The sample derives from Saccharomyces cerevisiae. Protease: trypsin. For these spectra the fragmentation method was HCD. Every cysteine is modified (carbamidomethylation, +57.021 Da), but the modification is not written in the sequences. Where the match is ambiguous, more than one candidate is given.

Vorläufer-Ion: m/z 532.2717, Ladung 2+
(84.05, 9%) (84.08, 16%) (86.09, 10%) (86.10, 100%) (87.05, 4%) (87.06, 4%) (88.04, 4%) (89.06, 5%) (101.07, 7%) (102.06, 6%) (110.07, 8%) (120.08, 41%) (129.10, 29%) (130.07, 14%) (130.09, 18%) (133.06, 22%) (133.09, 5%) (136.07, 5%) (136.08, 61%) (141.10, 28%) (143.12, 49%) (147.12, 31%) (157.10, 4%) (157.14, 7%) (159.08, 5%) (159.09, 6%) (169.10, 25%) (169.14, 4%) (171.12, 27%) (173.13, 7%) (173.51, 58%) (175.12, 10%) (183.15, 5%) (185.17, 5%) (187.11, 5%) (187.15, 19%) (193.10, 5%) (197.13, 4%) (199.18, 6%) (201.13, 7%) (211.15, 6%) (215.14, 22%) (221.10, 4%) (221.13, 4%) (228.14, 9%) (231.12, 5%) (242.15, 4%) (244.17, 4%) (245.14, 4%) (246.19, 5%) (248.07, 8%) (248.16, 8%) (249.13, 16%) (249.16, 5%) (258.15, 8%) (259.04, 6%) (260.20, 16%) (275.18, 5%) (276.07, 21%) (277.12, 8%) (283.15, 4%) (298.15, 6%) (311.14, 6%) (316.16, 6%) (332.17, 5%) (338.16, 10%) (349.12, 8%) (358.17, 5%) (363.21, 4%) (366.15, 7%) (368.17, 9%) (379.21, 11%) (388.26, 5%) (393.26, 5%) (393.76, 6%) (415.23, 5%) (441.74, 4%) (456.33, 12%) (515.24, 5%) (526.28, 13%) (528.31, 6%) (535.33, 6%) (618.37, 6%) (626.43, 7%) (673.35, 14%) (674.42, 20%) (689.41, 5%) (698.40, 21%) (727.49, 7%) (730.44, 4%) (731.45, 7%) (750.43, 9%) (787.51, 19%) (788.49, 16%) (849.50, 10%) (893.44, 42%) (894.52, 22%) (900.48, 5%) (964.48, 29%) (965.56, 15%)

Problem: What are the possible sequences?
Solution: VAGYFFMTK [99%]

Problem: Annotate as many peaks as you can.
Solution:
imm. Y	136.08
a2	143.12
y7	893.44
imm. F	120.08
y1	147.12
y8	964.48
y1-H2O	129.10
b2	171.12
y1-NH3	130.09
imm. K-NH3	84.08
y5	673.35
y4	526.28
y3	379.21
GYF internal	368.17
b3	228.14
y2	248.16
GYFF internal	515.24